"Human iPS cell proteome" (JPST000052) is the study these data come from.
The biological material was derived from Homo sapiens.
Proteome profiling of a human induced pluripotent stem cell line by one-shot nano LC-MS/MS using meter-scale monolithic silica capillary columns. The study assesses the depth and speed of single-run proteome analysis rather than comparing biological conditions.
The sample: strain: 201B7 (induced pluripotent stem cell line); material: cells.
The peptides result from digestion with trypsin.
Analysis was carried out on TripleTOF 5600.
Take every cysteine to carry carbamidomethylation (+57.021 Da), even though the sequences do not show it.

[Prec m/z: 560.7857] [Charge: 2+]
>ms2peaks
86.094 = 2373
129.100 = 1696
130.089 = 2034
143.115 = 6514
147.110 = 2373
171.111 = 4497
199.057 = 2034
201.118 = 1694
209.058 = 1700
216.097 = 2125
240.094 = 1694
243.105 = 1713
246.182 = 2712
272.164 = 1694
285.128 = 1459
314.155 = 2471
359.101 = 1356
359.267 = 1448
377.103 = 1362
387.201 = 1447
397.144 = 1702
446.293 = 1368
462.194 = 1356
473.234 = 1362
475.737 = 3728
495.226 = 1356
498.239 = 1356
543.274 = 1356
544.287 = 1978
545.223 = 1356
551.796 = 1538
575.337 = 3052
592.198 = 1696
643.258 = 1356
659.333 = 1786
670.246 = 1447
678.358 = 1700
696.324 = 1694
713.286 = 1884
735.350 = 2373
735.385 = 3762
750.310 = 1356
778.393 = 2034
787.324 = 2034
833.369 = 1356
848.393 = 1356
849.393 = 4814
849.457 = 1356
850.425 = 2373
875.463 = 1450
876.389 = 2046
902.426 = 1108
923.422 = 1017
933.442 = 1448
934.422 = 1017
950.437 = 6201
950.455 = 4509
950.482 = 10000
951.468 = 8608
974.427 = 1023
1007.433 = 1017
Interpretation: AVTNCESLVK
Conf.: 0.99
Other possibilities: nothing close
PTMs: only the fixed ones | Monoisotopic mass: 1119.5594 Da | Error: -2.3 ppm | Explained intensity: 28% | Cleavages seen: 8 of 9 | Protein: Histone-lysine N-methyltransferase SETDB1 (SETDB1, Q15047) | Position in protein: 88-97 | Species: Homo sapiens | Measured neutral mass: 1119.557 Da | Residues the ladder does not order: A1-V2
Annotated peaks: 86.094 imm L/I, 143.115 a2, 147.110 y1, 171.111 b2, 246.182 y2, 272.164 b3, 359.267 y3, 446.293 y4, 475.737 y8(2+), 575.337 y5, 735.385 y6, 933.442 y8-NH3, 950.455 y8